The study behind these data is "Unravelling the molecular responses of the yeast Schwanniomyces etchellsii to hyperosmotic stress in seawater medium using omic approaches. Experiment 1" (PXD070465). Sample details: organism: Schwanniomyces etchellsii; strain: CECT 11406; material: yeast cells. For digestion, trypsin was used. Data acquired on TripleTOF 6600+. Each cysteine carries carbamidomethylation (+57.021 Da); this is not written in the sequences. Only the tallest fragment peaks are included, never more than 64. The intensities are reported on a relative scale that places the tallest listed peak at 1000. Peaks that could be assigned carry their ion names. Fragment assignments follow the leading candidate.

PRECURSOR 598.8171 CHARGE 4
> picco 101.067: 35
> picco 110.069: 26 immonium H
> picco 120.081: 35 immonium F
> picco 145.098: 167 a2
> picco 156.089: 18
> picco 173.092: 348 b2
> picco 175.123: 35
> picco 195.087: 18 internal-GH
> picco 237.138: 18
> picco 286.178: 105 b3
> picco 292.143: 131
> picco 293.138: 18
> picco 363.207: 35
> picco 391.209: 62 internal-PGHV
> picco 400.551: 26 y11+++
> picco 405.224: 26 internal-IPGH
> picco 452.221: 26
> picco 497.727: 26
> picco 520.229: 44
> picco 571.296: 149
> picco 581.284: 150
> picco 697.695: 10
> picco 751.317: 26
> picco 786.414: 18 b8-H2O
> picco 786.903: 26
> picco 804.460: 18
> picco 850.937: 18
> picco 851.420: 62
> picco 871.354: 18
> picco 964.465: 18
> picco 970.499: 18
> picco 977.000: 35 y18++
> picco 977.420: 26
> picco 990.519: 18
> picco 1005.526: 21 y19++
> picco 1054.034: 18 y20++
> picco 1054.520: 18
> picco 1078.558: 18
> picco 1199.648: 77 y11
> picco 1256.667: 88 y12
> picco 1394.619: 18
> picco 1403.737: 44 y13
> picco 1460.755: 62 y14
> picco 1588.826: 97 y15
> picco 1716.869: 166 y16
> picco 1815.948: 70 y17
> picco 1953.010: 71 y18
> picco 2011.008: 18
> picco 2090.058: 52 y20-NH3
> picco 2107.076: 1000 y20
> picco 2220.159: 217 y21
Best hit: TAIPGHVQQGFGPSSVDRVNAVR
Confidence in the match: 0.99
Other possibilities: none in contention
Calculated mass: 2391.2407 Da
Precursor mass error: -0.6 ppm
Residues whose order the peaks leave open: T1-A2, P13-R23